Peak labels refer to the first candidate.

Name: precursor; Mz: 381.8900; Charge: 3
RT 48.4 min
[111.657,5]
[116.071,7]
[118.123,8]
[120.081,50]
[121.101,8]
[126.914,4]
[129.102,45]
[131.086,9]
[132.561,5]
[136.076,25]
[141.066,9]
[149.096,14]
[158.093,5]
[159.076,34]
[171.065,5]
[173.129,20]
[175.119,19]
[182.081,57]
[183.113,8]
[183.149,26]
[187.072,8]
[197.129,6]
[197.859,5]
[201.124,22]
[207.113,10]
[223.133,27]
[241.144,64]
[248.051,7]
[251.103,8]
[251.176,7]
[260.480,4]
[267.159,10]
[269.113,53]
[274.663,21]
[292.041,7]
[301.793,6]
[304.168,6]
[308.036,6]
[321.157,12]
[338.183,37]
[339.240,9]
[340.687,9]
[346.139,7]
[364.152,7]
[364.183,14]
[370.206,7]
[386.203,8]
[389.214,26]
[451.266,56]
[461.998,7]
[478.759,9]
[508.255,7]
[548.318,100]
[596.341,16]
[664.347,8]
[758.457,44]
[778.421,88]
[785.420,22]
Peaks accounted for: 175.12 = y1 | 338.18 = y2 | 451.27 = y3 | 548.32 = y4 | 274.66 = y4²⁺ | 758.46 = y6 | 187.07 = b2 | 386.20 = b4 | 596.34 = b6 | 158.09 = y1-NH3 | 321.16 = y2-NH3 | 159.08 = a2 | 339.24 = int(KPL) | 136.08 = imm(Y)
Call: DAAKPLPIYR [99%]
Mods: none
Elemental formula: C53H86N14O14
Calculated mass: 1142.6448 Da
Mass error: +2.9 ppm
Intensity explained: 35%
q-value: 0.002
Protein's organism: Homo sapiens
Neutral mass: 1142.648 Da

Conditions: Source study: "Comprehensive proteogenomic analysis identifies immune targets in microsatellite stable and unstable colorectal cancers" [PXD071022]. Species of origin: Homo sapiens. Recorded for this sample: material: primary tumor tissue (colon); clinical group: colorectal adenocarcinoma; extract: HLA class I peptides (W6/32 immunoprecipitation). Digestion protocol: none (no protease). Instrument of acquisition: Orbitrap Ascend.